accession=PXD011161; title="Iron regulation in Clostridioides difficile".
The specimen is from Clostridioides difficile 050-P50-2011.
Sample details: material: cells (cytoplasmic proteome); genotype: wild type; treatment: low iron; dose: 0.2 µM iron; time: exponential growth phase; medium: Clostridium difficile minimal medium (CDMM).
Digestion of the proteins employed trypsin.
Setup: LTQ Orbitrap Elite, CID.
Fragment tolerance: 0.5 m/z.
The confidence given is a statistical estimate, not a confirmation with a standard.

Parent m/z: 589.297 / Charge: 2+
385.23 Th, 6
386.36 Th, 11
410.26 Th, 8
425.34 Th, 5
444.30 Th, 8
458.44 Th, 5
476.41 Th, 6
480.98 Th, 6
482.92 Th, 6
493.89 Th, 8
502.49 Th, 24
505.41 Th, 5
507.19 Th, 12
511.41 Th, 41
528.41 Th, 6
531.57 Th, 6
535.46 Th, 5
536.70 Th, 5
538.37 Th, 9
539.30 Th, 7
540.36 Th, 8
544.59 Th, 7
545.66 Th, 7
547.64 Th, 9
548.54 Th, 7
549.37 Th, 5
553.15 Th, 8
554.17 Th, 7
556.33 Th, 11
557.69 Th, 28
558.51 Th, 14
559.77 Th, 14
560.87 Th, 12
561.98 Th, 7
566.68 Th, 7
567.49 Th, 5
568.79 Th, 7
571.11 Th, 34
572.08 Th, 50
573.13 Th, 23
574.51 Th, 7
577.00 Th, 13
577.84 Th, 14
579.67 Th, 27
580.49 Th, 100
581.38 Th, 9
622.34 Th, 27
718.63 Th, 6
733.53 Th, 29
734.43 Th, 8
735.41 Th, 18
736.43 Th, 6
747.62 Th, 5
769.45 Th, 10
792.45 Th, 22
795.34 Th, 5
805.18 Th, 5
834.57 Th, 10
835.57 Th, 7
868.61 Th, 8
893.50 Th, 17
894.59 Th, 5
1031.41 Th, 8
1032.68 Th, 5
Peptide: GVQTGIDNM(+15.99)VK (very strong, 99%)
Matched intensity: 37%; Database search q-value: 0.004; Precursor neutral mass: 1176.579 Da
Peak identities:
386.36	b4
425.34	b5-H2O
502.49	y9-H2O++
507.19	y4
511.41	y9++
538.37	b6-H2O
556.33	b6
580.49	precursor-H2O++
622.34	y5
735.41	y6
736.43	y6 iso1
792.45	y7
893.50	y8
894.59	y8 iso1